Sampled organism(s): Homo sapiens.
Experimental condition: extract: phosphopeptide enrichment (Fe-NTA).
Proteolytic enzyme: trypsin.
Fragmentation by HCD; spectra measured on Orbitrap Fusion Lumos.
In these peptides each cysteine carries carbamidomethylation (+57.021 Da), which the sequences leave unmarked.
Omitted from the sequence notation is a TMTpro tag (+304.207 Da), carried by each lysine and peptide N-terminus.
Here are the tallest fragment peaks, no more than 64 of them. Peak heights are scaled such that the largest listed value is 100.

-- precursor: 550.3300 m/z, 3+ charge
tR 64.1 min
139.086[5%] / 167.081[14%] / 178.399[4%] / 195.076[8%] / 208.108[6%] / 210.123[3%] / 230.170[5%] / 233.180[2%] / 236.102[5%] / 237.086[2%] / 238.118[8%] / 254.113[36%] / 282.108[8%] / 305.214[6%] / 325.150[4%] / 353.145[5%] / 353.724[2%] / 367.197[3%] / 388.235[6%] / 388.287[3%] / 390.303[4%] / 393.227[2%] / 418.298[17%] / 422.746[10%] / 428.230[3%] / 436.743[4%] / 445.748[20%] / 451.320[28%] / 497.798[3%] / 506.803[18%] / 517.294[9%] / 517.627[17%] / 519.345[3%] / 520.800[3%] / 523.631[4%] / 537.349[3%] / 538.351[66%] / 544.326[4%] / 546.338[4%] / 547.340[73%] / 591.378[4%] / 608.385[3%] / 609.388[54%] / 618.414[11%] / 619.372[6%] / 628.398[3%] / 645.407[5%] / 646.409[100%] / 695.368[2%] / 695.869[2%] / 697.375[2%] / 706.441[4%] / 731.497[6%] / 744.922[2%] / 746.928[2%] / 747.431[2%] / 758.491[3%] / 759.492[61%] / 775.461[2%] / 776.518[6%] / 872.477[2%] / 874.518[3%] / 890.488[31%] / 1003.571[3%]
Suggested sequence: IEVLDS(-h2o)PASK
Certainty: fairly confident
PTMs: dehydration on S6; Chemical formula: C62[13C]14H127N13[15N]4O22; Monoisotopic mass: 1647.9693 Da; Error: -0.7 ppm; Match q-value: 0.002; Source protein: NOP protein chaperone 1 (NOPCHAP1, Q8N5I9)
Ions assigned:
139.086[5%] int(S(-h2o)P-CO) / 167.081[14%] int(S(-h2o)P) / 178.399[4%] ? / 195.076[8%] ? / 208.108[6%] ? / 210.123[3%] ? / 230.170[5%] ? / 233.180[2%] ? / 236.102[5%] ? / 237.086[2%] ? / 238.118[8%] int(S(-h2o)PA) / 254.113[36%] ? / 282.108[8%] int(DS(-h2o)P) / 305.214[6%] whole tag / 325.150[4%] int(S(-h2o)PAS) / 353.145[5%] int(DS(-h2o)PA) / 353.724[2%] y4++ / 367.197[3%] ? / 388.235[6%] y5++ / 388.287[3%] ? / 390.303[4%] a1 / 393.227[2%] ? / 418.298[17%] b1 / 422.746[10%] ? / 428.230[3%] ? / 436.743[4%] y6-H2O++ / 445.748[20%] y6++ / 451.320[28%] y1 / 497.798[3%] ? / 506.803[18%] ? / 517.294[9%] ? / 517.627[17%] ? / 519.345[3%] a2 / 520.800[3%] ? / 523.631[4%] ? / 537.349[3%] ? / 538.351[66%] y2 / 544.326[4%] parent-H2O+++ / 546.338[4%] ? / 547.340[73%] b2 / 591.378[4%] y3-H2O / 608.385[3%] ? / 609.388[54%] y3 / 618.414[11%] a3 / 619.372[6%] ? / 628.398[3%] b3-H2O / 645.407[5%] ? / 646.409[100%] b3 / 695.368[2%] ? / 695.869[2%] ? / 697.375[2%] ? / 706.441[4%] y4 / 731.497[6%] a4 / 744.922[2%] ? / 746.928[2%] ? / 747.431[2%] ? / 758.491[3%] ? / 759.492[61%] b4 / 775.461[2%] y5 / 776.518[6%] ? / 872.477[2%] y6-H2O / 874.518[3%] b5 / 890.488[31%] y6 / 1003.571[3%] y7